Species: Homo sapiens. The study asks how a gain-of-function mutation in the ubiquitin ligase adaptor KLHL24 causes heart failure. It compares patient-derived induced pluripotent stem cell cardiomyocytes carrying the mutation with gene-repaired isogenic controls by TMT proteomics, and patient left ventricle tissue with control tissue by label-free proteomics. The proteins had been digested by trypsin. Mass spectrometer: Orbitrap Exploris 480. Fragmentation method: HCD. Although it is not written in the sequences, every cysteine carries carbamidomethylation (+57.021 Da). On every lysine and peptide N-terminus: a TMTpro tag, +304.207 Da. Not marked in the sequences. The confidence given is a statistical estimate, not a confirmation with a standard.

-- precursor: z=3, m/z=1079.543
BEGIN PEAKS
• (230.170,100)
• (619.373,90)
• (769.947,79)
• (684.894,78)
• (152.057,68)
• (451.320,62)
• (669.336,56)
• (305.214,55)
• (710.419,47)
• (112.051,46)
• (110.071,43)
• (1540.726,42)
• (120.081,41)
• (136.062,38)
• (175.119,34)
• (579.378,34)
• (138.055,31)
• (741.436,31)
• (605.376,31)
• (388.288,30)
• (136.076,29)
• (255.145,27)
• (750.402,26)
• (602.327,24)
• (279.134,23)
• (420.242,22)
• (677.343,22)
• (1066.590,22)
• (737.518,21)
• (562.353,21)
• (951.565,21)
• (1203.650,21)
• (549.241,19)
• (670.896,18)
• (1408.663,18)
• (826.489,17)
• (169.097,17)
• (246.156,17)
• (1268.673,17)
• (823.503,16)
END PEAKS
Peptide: QEDFMTTMDANEEKINAVVETGR
Assignment confidence: 60%
Next best: QGWTTVGDMEGCGHYRVVKYER, 15%
More than one peptide fits the precursor and some of the fragments.
Fragment assignments under the best match:
BEGIN PEAKS
• (230.170,100) ?
• (619.373,90) ?
• (769.947,79) ?
• (684.894,78) ?
• (152.057,68) ?
• (451.320,62) ?
• (669.336,56) ?
• (305.214,55) tag ion
• (710.419,47) ?
• (112.051,46) ?
• (110.071,43) ?
• (1540.726,42) ?
• (120.081,41) imm F
• (136.062,38) ?
• (175.119,34) y1
• (579.378,34) ?
• (138.055,31) ?
• (741.436,31) ?
• (605.376,31) ?
• (388.288,30) ?
• (136.076,29) ?
• (255.145,27) ?
• (750.402,26) ?
• (602.327,24) ?
• (279.134,23) ?
• (420.242,22) ?
• (677.343,22) b3
• (1066.590,22) ?
• (737.518,21) ?
• (562.353,21) ?
• (951.565,21) ?
• (1203.650,21) ?
• (549.241,19) ?
• (670.896,18) ?
• (1408.663,18) ?
• (826.489,17) ?
• (169.097,17) ?
• (246.156,17) ?
• (1268.673,17) ?
• (823.503,16) ?
END PEAKS